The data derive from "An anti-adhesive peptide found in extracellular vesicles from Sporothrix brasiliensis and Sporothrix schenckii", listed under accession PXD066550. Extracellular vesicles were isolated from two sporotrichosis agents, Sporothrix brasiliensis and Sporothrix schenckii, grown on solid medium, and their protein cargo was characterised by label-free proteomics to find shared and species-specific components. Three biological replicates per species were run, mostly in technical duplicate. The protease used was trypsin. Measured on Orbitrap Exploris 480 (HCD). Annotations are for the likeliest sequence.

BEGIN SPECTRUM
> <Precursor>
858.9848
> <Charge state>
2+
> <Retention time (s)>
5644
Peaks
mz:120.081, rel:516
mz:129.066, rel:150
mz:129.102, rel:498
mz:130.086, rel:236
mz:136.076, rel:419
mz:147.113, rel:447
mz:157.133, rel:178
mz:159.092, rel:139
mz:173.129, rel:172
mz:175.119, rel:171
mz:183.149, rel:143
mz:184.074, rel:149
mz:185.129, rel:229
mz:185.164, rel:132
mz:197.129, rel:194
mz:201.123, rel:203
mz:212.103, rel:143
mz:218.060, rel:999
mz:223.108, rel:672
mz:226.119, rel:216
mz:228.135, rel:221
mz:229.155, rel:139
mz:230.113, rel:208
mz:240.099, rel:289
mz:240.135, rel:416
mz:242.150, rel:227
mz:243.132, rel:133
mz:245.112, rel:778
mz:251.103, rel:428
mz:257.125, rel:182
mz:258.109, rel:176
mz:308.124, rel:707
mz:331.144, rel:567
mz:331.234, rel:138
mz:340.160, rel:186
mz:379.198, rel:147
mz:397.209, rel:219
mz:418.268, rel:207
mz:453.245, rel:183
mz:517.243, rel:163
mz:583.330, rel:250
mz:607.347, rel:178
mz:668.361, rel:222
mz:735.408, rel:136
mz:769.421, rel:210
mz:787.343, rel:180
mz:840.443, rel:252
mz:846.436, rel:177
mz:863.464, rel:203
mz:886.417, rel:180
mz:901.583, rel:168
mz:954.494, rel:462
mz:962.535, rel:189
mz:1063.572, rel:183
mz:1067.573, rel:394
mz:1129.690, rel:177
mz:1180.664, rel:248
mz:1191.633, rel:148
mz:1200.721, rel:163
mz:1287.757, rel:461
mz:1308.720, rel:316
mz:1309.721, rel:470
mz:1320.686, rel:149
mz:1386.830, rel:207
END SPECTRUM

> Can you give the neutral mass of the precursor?
Take the m/z, subtract 1.00728, multiply what remains by 2, and you get 1715.955 Da.

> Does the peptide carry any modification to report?
Yes. What should be reported: carbamidomethylation on C2.

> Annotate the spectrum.
147.11 = y1 +K | 331.23 = y3 +IA | 418.27 = y4 +S | 901.58 = y9 | 1129.69 = y11 +DL | 1200.72 = y12 +A | 1287.76 = y13 +S | 1386.83 = y14 +V | 218.06 = b2 +GC(+57.02) | 331.14 = b3 +I | 517.24 = b5 +VS | 129.10 = y1-H2O | 130.09 = y1-NH3 | 201.12 = y2-NH3

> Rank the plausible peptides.
GC(+57.02)IVSADLSVLALSIAK
Posterior probability: 99%
Runners-up: n/a
Likely co-fragmented peptide: SYGVGALINATGTLSYK/2 at m/z 857.96, with 251.10 = b2 | 308.12 = b3 | 397.21 = y3 | 668.36 = y6 | 840.44 = y8 | 954.49 = y9 | 1067.57 = y10 | 1180.66 = y11 | 1308.72 = y13